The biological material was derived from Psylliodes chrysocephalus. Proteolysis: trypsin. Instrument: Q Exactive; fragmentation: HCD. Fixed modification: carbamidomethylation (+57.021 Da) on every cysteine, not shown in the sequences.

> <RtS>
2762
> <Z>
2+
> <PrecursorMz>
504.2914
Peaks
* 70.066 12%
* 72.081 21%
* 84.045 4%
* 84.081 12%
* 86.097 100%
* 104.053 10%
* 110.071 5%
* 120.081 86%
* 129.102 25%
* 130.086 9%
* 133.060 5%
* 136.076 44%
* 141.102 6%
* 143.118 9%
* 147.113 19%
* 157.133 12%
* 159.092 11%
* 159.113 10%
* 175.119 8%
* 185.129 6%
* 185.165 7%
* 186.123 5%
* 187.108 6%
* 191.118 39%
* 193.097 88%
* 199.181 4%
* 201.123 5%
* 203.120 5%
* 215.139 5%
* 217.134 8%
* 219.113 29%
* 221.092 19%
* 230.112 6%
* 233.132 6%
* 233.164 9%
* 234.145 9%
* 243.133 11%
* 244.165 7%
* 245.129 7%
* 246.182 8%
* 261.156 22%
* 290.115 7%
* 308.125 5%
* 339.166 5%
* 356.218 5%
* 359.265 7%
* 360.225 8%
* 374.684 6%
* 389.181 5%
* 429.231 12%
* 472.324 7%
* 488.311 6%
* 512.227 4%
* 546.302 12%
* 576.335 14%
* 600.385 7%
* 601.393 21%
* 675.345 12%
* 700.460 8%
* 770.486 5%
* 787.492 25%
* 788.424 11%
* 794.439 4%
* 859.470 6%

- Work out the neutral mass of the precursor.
  1006.568 Da, i.e. (m/z − 1.00728) × 2.

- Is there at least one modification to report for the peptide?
  Negative.

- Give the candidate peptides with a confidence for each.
  GYSVLEIVK - very strong, 99%

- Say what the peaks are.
  y1: 147.11
y2: 246.18
y3: 359.27
y4: 488.31
y5: 601.39
y6: 700.46
y7: 787.49
b2: 221.09
b3: 308.13
y1-H2O: 129.10
y1-NH3: 130.09
b3-H2O: 290.12
b4-H2O: 389.18
a2: 193.10
internal SV-CO: 159.11
internal SV: 187.11
internal LE-CO: 215.14
internal LE: 243.13
internal LEI: 356.22
internal SVLE: 429.23
immonium V: 72.08
immonium E-H2O: 84.05
immonium K-NH3: 84.08
immonium L/I: 86.10
immonium Y: 136.08